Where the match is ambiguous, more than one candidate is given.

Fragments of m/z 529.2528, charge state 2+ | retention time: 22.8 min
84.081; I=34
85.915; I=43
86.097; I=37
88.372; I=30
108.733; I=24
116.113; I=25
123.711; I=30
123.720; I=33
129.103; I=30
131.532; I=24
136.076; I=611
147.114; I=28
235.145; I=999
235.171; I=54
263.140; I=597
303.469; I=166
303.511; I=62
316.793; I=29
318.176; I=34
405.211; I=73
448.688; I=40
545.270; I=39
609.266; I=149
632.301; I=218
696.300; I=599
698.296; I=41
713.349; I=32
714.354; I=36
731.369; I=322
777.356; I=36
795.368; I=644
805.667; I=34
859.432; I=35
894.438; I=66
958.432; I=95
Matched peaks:
147.11  y1 +K
318.18  y3 +GN
405.21  y4 +S
609.27  y6 +GM[+15.9949]
696.30  y7 +S
795.37  y8 +V
958.43  y9 +Y
263.14  b2 +VY
129.10  y1-H2O
545.27  y6-CH4SO
632.30  y7-CH4SO
731.37  y8-CH4SO
777.36  y8-H2O
894.44  y9-CH4SO
235.15  a2
84.08  immonium K-NH3
136.08  immonium Y
Putative peptide: VYVSGM[+15.9949]SGNK, firm
Modifications: oxidation on M6; Molecular formula: C44H72N12O16S; Calculated mass: 1056.4910 Da; Precursor error: +0.0 ppm; Matched intensity: 86%; Bond coverage: 7 of 9; Protein: SH3 domain-binding glutamic acid-rich protein homolog (Sh3beta, Q9NFP5); Residues: 5-14; Species: Drosophila melanogaster; Measured neutral mass: 1056.491 Da; Residues whose order the peaks leave open: G5-M6, G8-N9

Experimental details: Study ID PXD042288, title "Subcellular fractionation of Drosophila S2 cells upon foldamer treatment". The analysed material came from Drosophila melanogaster. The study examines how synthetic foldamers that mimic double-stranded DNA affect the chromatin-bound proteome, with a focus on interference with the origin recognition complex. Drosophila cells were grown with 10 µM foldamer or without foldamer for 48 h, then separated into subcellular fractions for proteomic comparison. Recorded for this sample: material: cultured cells; medium: Schneider's Drosophila medium; time: 48 h. The digestion used trypsin. Precursors were fragmented using HCD; instrument: Q Exactive HF.